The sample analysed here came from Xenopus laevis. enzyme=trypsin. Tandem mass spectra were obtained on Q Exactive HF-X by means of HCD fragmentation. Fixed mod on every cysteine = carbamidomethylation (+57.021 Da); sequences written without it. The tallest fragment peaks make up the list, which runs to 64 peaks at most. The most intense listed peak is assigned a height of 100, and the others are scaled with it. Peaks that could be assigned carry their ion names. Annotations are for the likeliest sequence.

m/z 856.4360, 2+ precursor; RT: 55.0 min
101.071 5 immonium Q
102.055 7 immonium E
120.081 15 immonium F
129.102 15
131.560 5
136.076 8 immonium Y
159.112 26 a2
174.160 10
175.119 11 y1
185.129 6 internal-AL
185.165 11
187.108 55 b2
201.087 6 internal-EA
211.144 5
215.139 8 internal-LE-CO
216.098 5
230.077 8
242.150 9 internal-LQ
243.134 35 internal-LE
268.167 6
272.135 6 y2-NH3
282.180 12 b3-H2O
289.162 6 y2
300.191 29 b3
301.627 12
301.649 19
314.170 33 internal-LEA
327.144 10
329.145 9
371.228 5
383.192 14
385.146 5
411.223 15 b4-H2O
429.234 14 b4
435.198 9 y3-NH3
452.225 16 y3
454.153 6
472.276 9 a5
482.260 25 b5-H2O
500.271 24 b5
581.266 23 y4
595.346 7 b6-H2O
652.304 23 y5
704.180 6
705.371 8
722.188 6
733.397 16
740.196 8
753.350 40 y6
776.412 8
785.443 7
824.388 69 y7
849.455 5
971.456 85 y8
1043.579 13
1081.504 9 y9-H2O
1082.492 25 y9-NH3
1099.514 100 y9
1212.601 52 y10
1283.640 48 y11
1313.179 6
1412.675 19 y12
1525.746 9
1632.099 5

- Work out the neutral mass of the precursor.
  The expression (m/z − 1.00728) × 2 evaluates to 1710.857 Da.

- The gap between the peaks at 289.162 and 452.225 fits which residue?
  Difference 163.063, in line with tyrosine (Y) (residue mass 163.063).

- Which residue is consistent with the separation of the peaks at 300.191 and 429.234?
  gap=129.043; residue=glutamate (E); residue mass=129.043

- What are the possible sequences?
  - SVLEALQFATAEYNR 0.99

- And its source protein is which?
  Cystatin domain-containing protein (XELAEV_18026569mg, A0A974HIZ1), residues 99 to 113; number of other genes with the same peptide: 1.